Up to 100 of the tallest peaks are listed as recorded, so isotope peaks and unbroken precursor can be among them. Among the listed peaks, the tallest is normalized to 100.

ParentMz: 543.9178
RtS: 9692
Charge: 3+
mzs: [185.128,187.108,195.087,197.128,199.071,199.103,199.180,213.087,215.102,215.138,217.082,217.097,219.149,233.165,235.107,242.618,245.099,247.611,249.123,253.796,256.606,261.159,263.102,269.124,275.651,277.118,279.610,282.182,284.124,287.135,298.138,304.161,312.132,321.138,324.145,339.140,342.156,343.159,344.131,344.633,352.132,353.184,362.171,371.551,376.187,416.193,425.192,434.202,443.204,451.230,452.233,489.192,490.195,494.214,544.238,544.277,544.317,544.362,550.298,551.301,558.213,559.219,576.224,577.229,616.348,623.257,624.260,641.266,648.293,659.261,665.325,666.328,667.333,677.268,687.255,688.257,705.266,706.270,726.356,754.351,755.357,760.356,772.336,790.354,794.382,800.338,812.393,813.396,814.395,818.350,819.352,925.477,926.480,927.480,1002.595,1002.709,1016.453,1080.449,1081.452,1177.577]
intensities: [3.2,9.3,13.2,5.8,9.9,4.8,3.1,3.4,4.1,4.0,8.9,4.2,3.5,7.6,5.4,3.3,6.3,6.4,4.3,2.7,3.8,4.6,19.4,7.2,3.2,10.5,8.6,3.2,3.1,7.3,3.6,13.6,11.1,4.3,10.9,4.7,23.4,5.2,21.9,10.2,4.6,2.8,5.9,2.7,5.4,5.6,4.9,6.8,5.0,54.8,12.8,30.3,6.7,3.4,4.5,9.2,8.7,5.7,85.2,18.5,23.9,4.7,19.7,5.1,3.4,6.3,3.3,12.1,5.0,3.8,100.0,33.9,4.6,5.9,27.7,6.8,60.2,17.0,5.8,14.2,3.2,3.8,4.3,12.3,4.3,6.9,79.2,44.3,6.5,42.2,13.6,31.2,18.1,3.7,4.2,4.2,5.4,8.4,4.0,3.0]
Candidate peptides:
- HGFM[+15.9949]SELFDVFER (confidence 0.99)
Mods: oxidation on M4; Elemental formula: C74H104N18O22S; Calculated monoisotopic mass: 1628.7293 Da; Intensity explained: 86%; Bonds covered: 10 of 12; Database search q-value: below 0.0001; Source protein: Aspartokinase (lysC, Q8KG73); Position in protein: 337-349; Observed mass: 1628.732 Da; Stretches of unproven order: H1-G2, E12-R13
Matched peaks: 665.33: y(5) | 550.30: y(4) | 812.39: y(6) | 705.27: b(6) | 451.23: y(3) | 813.40: y(6) 13C | 818.35: b(7) | 666.33: y(5) 13C | 925.48: y(7) | 489.19: b(4) | 687.26: b(6)-H2O | 558.21: b(5)-H2O | 342.16: b(3) | 344.13: b(6)-H2O++ | 576.22: b(5) | 263.10: internal-FD | 551.30: y(4) 13C | 926.48: y(7) 13C | 706.27: b(6) 13C | 754.35: b(7)-CH4SO | 819.35: b(7) 13C | 304.16: y(2) | 195.09: b(2) | 452.23: y(3) 13C | 790.35: a(7) | 641.27: b(6)-CH4SO | 324.15: b(3)-H2O | 277.12: internal-FE | 344.63: b(6)-H2O++ 13C | 199.07: internal-SE-H2O | 187.11: internal-DV-CO | 217.08: internal-SE | 279.61: b(5)-H2O++ | 1080.45: b(9) | 233.17: internal-LF-CO | 287.14: y(2)-NH3 | 800.34: b(7)-H2O | 434.20: y(3)-NH3 | 688.26: b(6)-H2O 13C | 490.20: b(4) 13C | 814.40: y(6) 13C2 | 245.10: b(4)++ | 362.17: internal-FDV | 677.27: a(6) | 1016.45: b(9)-CH4SO | 235.11: internal-FD-CO | 376.19: internal-LFD | 343.16: b(3) 13C | 577.23: b(5) 13C | 648.29: y(5)-NH3 | 425.19: b(4)-CH4SO | 559.22: b(5)-H2O 13C | 352.13: internal-GFM[+15.9949] | 667.33: y(5) 13C2 | 261.16: internal-LF | 794.38: y(6)-H2O | 249.12: internal-FE-CO | 215.10: internal-DV | 1081.45: b(9) 13C | 927.48: y(7) 13C2 | 275.65: y(4)++ | 755.36: b(7)-CH4SO 13C

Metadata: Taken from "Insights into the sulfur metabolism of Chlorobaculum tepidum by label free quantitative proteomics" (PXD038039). Organism: Chlorobaculum tepidum TLS. Recorded for this sample: material: whole cell lysate; time: 20 hours post incubation. Digested with trypsin. Peptide fragmentation: HCD.